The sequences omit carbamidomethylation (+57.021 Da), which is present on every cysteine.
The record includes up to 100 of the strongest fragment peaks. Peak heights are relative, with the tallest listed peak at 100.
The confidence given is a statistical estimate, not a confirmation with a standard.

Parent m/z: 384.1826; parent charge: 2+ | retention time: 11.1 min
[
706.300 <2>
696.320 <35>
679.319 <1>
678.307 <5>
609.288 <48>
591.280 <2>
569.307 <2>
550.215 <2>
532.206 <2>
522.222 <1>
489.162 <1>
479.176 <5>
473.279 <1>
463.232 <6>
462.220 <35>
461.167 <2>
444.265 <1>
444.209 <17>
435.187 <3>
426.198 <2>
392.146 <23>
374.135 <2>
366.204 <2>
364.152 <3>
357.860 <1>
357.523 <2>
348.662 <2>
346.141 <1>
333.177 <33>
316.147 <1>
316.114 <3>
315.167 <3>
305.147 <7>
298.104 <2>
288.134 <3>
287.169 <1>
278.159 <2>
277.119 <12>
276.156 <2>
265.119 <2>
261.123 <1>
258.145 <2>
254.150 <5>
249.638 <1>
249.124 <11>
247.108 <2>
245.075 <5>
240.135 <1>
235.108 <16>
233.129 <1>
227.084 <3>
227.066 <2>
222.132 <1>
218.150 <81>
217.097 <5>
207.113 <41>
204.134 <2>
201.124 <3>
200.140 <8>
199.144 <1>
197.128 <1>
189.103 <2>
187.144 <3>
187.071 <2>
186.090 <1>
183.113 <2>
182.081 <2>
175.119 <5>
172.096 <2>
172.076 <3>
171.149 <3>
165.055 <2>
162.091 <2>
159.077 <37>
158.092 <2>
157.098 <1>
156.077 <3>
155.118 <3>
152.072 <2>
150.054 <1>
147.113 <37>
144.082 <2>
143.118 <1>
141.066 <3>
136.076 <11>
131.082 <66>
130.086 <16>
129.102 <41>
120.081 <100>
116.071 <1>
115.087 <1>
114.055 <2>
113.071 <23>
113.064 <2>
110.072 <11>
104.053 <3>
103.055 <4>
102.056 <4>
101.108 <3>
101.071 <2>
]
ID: ASFEDAK (prob. 0.99)
Elemental formula: C33H50N8O13
Error: +1.2 ppm
Matched intensity: 83%
Bond coverage: 6 of 6
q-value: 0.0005
Organism: Homo sapiens
Neutral mass: 766.351 Da
Residues the ladder does not order: none
Identified fragments: 101.108 is immonium K | 102.056 is immonium E | 120.081 is immonium F | 129.102 is y1-H2O | 130.086 is y1-NH3 | 131.082 is a2 | 141.066 is b2-H2O | 147.113 is y1 | 159.077 is b2 | 187.071 is internal-DA | 200.140 is y2-H2O | 201.124 is y2-NH3 | 207.113 is internal-SF-CO | 217.097 is internal-SF-H2O | 218.150 is y2 | 227.066 is internal-ED-H2O | 235.108 is internal-SF | 245.075 is internal-ED | 249.124 is internal-FE-CO | 277.119 is internal-FE | 288.134 is b3-H2O | 298.104 is internal-EDA-H2O | 305.147 is y5++ | 315.167 is y3-H2O | 316.114 is internal-EDA | 316.147 is y3-NH3 | 333.177 is y3 | 346.141 is internal-SFE-H2O | 348.662 is y6++ | 364.152 is internal-SFE | 374.135 is internal-FED-H2O | 392.146 is internal-FED | 435.187 is b4 | 444.209 is y4-H2O | 462.220 is y4 | 479.176 is internal-SFED | 522.222 is a5 | 532.206 is b5-H2O | 550.215 is b5 | 591.280 is y5-H2O | 609.288 is y5 | 678.307 is y6-H2O | 696.320 is y6

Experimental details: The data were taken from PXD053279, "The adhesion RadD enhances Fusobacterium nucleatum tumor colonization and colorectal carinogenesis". Species: Homo sapiens. Peptides were produced with trypsin as the protease. Fragment spectra were generated by HCD and measured on Q Exactive HF.